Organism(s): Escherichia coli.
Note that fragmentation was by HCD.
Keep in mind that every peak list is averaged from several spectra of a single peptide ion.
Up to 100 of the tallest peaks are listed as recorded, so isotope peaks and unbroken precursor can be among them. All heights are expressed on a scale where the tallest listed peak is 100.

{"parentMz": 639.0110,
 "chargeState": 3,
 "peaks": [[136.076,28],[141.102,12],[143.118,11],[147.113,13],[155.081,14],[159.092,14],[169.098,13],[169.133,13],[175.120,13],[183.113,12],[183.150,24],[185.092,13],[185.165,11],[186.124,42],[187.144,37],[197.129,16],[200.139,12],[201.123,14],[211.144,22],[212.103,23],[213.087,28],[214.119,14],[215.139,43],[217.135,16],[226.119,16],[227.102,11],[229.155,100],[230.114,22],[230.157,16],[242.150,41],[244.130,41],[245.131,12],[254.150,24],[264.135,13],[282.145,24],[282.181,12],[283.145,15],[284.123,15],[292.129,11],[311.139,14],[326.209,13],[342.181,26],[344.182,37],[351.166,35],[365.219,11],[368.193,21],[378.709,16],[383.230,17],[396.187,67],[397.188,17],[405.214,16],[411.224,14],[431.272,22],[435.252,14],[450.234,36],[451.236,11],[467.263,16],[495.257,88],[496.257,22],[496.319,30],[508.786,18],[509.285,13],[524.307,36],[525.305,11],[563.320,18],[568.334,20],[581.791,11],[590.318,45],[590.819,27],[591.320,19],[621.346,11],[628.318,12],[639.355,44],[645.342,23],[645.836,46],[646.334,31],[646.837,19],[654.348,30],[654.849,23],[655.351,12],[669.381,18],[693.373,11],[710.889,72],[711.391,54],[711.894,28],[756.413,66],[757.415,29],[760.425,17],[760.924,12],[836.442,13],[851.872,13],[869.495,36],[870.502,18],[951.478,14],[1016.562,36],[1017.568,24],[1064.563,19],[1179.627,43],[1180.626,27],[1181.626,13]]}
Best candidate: E[-18.0106]GLNVLQYFISTHGARK
Confidence: firm, 99%
Also possible: none close
Molecular formula: C87H135N25O24
Monoisotopic mass: 1914.0112 Da
Intensity explained: 51%
Protein: DNA-directed RNA polymerase subunit beta' (rpoC, P0A8T7)
Location: 765-781
Residues whose order the peaks leave open: E1-L3, G14-R16
Peak identities:
immonium Y: 136.076
y1: 147.113
a3: 254.150
b3-H2O: 264.135
b3: 282.145
a4: 368.193
y7^2+: 378.709
b4: 396.187
b4 M+1: 397.188
LQY internal: 405.214
y4: 431.272
y8^2+: 435.252
a5: 467.263
b5: 495.257
b5 M+1: 496.257
y9^2+: 508.786
y9^2+ M+1: 509.285
y5: 568.334
y10^2+: 590.318
y10^2+ M+1: 590.819
y10^2+ M+2: 591.320
y11-H2O^2+: 645.342
y11-NH3^2+: 645.836
y11-NH3^2+ M+1: 646.334
y11-NH3^2+ M+2: 646.837
y11^2+: 654.348
y11^2+ M+1: 654.849
y11^2+ M+2: 655.351
y6: 669.381
y12^2+: 710.889
y12^2+ M+1: 711.391
y12^2+ M+2: 711.894
y7: 756.413
y7 M+1: 757.415
y13^2+: 760.425
y13^2+ M+1: 760.924
y8: 869.495
y8 M+1: 870.502
y9: 1016.562
y9 M+1: 1017.568
y10: 1179.627
y10 M+1: 1180.626
y10 M+2: 1181.626